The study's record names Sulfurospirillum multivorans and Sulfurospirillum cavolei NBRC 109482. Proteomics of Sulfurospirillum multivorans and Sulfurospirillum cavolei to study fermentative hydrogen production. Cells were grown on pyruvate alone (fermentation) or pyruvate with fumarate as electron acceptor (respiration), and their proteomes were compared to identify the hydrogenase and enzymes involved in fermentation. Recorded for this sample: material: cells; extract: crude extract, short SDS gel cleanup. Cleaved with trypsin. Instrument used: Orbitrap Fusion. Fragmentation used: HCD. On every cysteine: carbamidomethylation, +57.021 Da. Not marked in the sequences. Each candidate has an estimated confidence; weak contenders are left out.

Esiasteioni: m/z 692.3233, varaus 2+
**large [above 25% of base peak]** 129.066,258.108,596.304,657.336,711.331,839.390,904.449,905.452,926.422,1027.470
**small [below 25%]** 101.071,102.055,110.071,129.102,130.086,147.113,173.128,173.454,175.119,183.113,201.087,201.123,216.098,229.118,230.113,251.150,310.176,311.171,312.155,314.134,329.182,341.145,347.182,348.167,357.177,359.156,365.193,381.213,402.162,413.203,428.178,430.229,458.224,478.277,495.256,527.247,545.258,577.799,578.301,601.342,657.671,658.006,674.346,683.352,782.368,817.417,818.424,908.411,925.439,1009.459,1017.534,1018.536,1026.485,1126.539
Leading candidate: GAEVTSGAN(deam)TNAYK
Confidence: secure
Mods: deamidation on N9
Elemental formula: C57H90N16O24
Precursor error: +0.5 ppm
Share of listed intensity explained: 67%
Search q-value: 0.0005
Protein match: Outer membrane porin (SMUL_0926, A0AA86AMI0)
Taxon: Sulfurospirillum multivorans
Measured neutral mass: 1382.632 Da
Assigned peaks:
101.07: a2
102.06: Imm-E
129.07: b2
129.10: y1-H2O
130.09: y1-NH3
147.11: y1
173.13: VT-CO internal
183.11: VT-H2O internal
201.09: AE internal
201.12: VT internal
216.10: TN internal
229.12: EV internal
230.11: a3
258.11: b3
310.18: y2
329.18: a4
357.18: b4
381.21: y3
402.16: AN(deam)TN internal
430.23: a5
458.22: b5
495.26: y4
527.25: b6-H2O
545.26: b6
596.30: y5
711.33: y6
782.37: y7
839.39: y8
908.41: y9-H2O
926.42: y9
1009.46: y10-H2O
1027.47: y10
1126.54: y11